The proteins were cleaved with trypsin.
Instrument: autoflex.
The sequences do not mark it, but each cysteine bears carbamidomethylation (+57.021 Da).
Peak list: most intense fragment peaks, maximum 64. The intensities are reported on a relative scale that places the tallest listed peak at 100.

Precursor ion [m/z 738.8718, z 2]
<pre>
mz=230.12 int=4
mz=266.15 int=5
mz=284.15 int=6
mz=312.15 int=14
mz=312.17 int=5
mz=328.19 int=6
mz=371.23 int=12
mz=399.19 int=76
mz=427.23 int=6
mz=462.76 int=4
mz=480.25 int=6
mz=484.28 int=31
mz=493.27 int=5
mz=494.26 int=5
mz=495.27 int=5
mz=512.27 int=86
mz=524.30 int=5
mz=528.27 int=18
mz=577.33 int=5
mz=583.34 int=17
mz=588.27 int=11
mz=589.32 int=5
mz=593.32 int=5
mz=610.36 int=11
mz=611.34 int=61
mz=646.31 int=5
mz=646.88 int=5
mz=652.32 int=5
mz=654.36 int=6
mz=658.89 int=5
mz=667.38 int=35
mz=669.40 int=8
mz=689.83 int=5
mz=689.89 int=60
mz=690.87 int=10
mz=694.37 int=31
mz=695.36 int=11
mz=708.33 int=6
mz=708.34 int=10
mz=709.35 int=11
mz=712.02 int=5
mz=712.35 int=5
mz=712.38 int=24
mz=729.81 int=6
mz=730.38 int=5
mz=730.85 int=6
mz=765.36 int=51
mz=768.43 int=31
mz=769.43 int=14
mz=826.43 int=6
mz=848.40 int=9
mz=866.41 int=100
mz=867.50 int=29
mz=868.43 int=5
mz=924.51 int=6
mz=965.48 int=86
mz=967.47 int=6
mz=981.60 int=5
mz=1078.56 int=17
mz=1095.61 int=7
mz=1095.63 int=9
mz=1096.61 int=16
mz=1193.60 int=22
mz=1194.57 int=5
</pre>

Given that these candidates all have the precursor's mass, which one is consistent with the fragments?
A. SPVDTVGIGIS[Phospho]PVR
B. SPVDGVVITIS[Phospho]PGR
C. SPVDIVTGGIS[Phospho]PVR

Answer: C

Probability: 0.99
Assigned peaks: 371.23 y3, 708.34 y6, 765.36 y7, 866.41 y8, 965.48 y9, 1078.56 y10, 695.36 y13(2+), 399.19 b4, 512.27 b5, 611.34 b6, 712.38 b7, 826.43 b9, 610.36 y6-H3PO4, 667.38 y7-H3PO4, 768.43 y8-H3PO4, 848.40 y8-H2O, 867.50 y9-H3PO4, 1095.61 y11-H3PO4, 266.15 b3-H2O, 494.26 b5-H2O, 593.32 b6-H2O, 694.37 b7-H2O, 484.28 a5, 583.34 a6, 689.89 prec-H3PO4(2+), 312.15 PVD internal, 524.30 PVDIV internal